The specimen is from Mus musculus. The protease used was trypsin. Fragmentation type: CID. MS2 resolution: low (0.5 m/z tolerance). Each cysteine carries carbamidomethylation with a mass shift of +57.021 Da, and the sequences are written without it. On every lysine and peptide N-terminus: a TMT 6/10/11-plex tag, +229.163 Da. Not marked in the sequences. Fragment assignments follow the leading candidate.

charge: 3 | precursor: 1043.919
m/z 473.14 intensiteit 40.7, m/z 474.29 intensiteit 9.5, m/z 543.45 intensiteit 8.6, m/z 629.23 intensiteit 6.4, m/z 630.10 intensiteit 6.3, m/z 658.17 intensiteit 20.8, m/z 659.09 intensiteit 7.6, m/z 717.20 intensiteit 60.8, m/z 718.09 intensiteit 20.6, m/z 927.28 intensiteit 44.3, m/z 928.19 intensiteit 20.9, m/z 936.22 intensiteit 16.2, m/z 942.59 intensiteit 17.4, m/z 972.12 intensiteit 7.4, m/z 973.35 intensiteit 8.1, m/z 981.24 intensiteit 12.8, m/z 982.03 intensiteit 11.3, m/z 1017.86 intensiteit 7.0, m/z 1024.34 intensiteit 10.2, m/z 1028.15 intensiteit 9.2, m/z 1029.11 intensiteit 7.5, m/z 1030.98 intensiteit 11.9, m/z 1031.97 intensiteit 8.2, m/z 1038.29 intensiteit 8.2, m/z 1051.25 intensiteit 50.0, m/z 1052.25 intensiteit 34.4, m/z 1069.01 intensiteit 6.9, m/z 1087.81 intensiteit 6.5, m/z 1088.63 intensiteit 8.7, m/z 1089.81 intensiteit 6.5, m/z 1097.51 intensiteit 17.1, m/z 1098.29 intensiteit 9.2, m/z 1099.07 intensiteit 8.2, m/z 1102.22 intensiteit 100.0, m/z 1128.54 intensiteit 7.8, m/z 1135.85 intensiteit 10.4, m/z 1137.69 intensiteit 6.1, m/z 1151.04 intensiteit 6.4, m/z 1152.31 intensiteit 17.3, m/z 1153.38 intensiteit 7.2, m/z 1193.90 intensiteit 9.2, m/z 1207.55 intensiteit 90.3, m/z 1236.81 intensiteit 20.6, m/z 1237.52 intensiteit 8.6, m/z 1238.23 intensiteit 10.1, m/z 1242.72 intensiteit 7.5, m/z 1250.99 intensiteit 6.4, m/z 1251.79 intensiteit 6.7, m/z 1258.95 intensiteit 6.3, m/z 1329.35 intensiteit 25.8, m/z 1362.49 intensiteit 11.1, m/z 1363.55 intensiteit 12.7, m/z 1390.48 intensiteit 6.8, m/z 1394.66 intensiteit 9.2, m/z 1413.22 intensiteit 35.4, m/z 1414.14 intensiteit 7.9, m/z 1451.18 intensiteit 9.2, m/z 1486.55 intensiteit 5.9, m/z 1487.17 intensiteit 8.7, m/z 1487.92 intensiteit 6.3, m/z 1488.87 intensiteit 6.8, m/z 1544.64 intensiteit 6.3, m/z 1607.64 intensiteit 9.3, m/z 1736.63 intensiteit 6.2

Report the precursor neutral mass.
(m/z − 1.00728) × 3 = 3128.735 Da.

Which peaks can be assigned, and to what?
473.14 -> y2+; 474.29 -> y2+ isotope; 658.17 -> b4+; 659.09 -> b4+ isotope; 717.20 -> y4+; 718.09 -> y4+ isotope; 927.28 -> y6+; 928.19 -> y6+ isotope; 936.22 -> b6+; 981.24 -> b15++; 1030.98 -> y16-H2O++; 1051.25 -> b7+; 1052.25 -> b7+ isotope; 1088.63 -> y17-H2O++; 1097.51 -> y17++; 1102.22 -> b17++; 1207.55 -> b19++; 1236.81 -> y19++; 1394.66 -> y22++

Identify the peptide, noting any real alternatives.
LLSDYDDWRPSLASLLQPIPFPK
Probability: 99%

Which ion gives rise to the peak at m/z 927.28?
That's y6+ at m/z 927.28, in other words the last 6 residues (PIPFPK), charge 1+.

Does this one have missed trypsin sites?
None.

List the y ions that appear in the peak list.
y2, y4, y6, y17, y19 and y22.

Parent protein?
C-Maf-inducing protein (Cmip, Q9D486), residues 462 to 484.